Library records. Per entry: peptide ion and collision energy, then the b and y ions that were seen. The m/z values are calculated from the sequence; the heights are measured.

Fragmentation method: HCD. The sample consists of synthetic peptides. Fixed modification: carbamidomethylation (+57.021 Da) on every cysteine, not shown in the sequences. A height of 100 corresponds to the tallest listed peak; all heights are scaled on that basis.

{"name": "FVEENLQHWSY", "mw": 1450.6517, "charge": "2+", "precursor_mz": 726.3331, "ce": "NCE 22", "peak_list": [[182.081, 25, "y1"], [247.144, 74, "b2"], [269.113, 26, "y2"], [376.187, 20, "b3"], [455.193, 9, "y3"], [505.229, 22, "b4"], [592.251, 33, "y4"], [603.265, 17, "y9++"], [619.272, 7, "b5"], [635.796, 71, "b10++"], [652.799, 7, "y10++"], [720.310, 26, "y5"], [732.356, 12, "b6"], [833.394, 13, "y6"], [860.415, 6, "b7"], [947.437, 32, "y7"], [997.474, 15, "b8"], [1076.480, 33, "y8"], [1183.553, 16, "b9"], [1205.522, 100, "y9"], [1270.585, 11, "b10"], [1304.591, 8, "y10"]]}

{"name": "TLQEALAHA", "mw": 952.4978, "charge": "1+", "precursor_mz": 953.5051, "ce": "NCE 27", "peak_list": [[227.114, 78, "y2"], [298.151, 60, "y3"], [411.235, 25, "y4"], [482.272, 23, "y5"], [543.277, 48, "b5"], [611.315, 18, "y6"], [656.361, 31, "b6"], [727.398, 44, "b7"], [864.457, 100, "b8"]]}

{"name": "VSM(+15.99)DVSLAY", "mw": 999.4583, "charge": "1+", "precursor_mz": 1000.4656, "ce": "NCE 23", "peak_list": [[334.143, 3, "b3"], [449.170, 36, "b4"], [453.234, 2, "y4"], [548.238, 50, "b5"], [552.303, 2, "y5"], [635.271, 21, "b6"], [667.330, 2, "y6"], [748.355, 57, "b7"], [814.365, 4, "y7"], [819.392, 100, "b8"], [901.397, 1, "y8"]]}

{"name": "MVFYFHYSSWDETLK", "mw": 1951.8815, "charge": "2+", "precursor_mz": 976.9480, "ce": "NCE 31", "peak_list": [[147.113, 37, "y1"], [231.116, 99, "b2"], [260.197, 28, "y2"], [361.245, 26, "y3"], [378.185, 85, "b3"], [490.287, 25, "y4"], [541.248, 21, "b4"], [605.314, 21, "y5"], [633.293, 53, "y10++"], [688.316, 11, "b5"], [706.828, 18, "y11++"], [788.359, 18, "y12++"], [791.393, 17, "y6"], [825.375, 33, "b6"], [861.894, 36, "y13++"], [878.425, 23, "y7"], [911.428, 5, "y14++"], [965.457, 83, "y8"], [988.439, 34, "b7"], [1075.471, 13, "b8"], [1128.521, 100, "y9"], [1265.580, 78, "y10"], [1412.648, 45, "y11"], [1463.609, 15, "b11"], [1575.711, 18, "y12"], [1693.699, 6, "b13"], [1722.780, 5, "y13"]]}

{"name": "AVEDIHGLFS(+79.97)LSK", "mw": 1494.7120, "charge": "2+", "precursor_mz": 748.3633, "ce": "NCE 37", "peak_list": [[147.113, 51, "y1"], [171.113, 100, "b2"], [234.145, 66, "y2"], [300.155, 25, "b3"], [347.229, 12, "y3"], [415.182, 71, "b4"], [528.266, 9, "b5"], [665.325, 41, "b6"], [722.347, 29, "b7"], [835.431, 25, "b8"], [982.499, 9, "b9"], [1081.544, 8, "y9"]]}

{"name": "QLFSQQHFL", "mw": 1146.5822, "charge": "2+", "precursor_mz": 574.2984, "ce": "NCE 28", "peak_list": [[132.102, 3, "y1"], [242.150, 35, "b2"], [279.170, 20, "y2"], [336.677, 3, "y5++"], [380.193, 10, "y6++"], [389.218, 13, "b3"], [416.229, 39, "y3"], [435.217, 3, "b7++"], [453.727, 24, "y7++"], [476.250, 3, "b4"], [508.751, 16, "b8++"], [510.269, 2, "y8++"], [544.288, 22, "y4"], [604.309, 2, "b5"], [672.346, 21, "y5"], [732.367, 1, "b6"], [759.378, 92, "y6"], [869.426, 2, "b7"], [906.447, 100, "y7"], [1019.531, 8, "y8"]]}

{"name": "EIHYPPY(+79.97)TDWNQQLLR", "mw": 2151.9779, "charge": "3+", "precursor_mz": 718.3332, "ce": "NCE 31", "peak_list": [[175.119, 50, "y1"], [288.203, 44, "y2"], [369.184, 4, "b6++"], [380.193, 53, "b3"], [386.227, 4, "y6++"], [401.287, 41, "y3"], [479.267, 4, "y7++"], [529.346, 54, "y4"], [543.256, 26, "b4"], [657.404, 76, "y5"], [757.345, 5, "y11++"], [771.447, 100, "y6"], [805.872, 11, "y12++"], [957.526, 33, "y7"], [1072.553, 17, "y8"], [1173.601, 5, "y9"], [1196.466, 30, "b9"]]}

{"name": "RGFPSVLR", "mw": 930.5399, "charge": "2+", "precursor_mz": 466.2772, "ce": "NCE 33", "peak_list": [[175.119, 100, "y1"], [286.182, 5, "y5++"], [288.203, 5, "y2"], [361.198, 9, "b3"], [474.303, 4, "y4"], [545.283, 20, "b5"], [571.356, 29, "y5"], [644.352, 46, "b6"], [718.425, 12, "y6"], [757.436, 24, "b7"], [775.446, 32, "y7"]]}

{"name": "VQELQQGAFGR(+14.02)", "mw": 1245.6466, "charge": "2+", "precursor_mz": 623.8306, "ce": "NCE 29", "peak_list": [[189.135, 3, "y1"], [228.134, 54, "b2"], [246.156, 9, "y2"], [357.177, 44, "b3"], [389.204, 2, "y7++"], [393.224, 13, "y3"], [464.262, 6, "y4"], [470.261, 10, "b4"], [521.283, 44, "y5"], [574.296, 5, "y10++"], [598.320, 5, "b5"], [649.342, 46, "y6"], [726.378, 3, "b6"], [777.400, 59, "y7"], [854.437, 1, "b8"], [890.484, 48, "y8"], [1001.505, 6, "b9"], [1019.527, 100, "y9"], [1147.585, 2, "y10"]]}

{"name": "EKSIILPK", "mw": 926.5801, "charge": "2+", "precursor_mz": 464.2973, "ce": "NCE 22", "peak_list": [[147.113, 6, "y1"], [244.166, 68, "y2"], [258.145, 6, "b2"], [345.177, 4, "b3"], [357.250, 33, "y3"], [399.776, 24, "y7++"], [458.261, 2, "b4"], [470.334, 23, "y4"], [571.345, 3, "b5"], [583.418, 12, "y5"], [670.450, 100, "y6"], [684.429, 10, "b6"], [781.482, 2, "b7"]]}